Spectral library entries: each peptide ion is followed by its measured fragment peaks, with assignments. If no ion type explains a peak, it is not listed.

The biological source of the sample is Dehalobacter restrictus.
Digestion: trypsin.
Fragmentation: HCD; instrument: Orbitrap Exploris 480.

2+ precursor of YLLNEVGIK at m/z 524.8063
mz[129.102] = 42 (y1-H2O+); mz[130.086] = 31 (y1-NH3+); mz[136.076] = 999 (imm Y); mz[147.113] = 85 (y1+);
mz[228.134] = 37 (LN internal); mz[244.093] = 42 (NE internal); mz[249.160] = 626 (a2+); mz[260.198] = 22 (y2+);
mz[277.155] = 176 (b2+); mz[317.219] = 164 (y3+); mz[343.161] = 33 (NEV internal); mz[357.177] = 75 (LNE internal);
mz[400.183] = 49 (NEVG internal); mz[416.287] = 124 (y4+); mz[456.246] = 21 (LNEV internal); mz[545.329] = 62 (y5+);
mz[642.346] = 33 (y6-NH3+); mz[659.372] = 240 (y6+); mz[755.431] = 19 (y7-NH3+); mz[772.456] = 600 (y7+);
mz[885.540] = 118 (y8+)
ID confidence: 0.99

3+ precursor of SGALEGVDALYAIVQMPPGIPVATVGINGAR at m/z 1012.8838
mz[136.076] = 84 (imm Y); mz[169.133] = 49 (PV-CO internal); mz[197.128] = 34 (PV internal); mz[216.098] = 64 (b3+);
mz[228.135] = 84 (VQ internal); mz[252.135] = 123 (PPG internal); mz[268.166] = 59 (PGI internal); mz[329.182] = 35 (b4+);
mz[365.218] = 270 (PPGI internal); mz[458.224] = 43 (b5+); mz[527.803] = 77 (y11++); mz[587.326] = 93 (y6+);
mz[614.313] = 38 (b7+); mz[686.396] = 34 (y7+); mz[709.909] = 848 (y15++); mz[787.443] = 49 (y8+);
mz[800.378] = 60 (b9+); mz[858.479] = 120 (y9+); mz[913.462] = 125 (b10+); mz[1054.600] = 999 (y11+);
mz[1076.526] = 85 (b11+); mz[1129.552] = 39 (b12-H2O+); mz[1147.562] = 229 (b12+); mz[1224.707] = 52 (y13+);
mz[1260.648] = 90 (b13+); mz[1321.759] = 165 (y14+); mz[1359.722] = 36 (b14+); mz[1401.791] = 40 (y15-NH3+);
mz[1418.812] = 555 (y15+); mz[1549.847] = 41 (y16+)
ID confidence: 0.90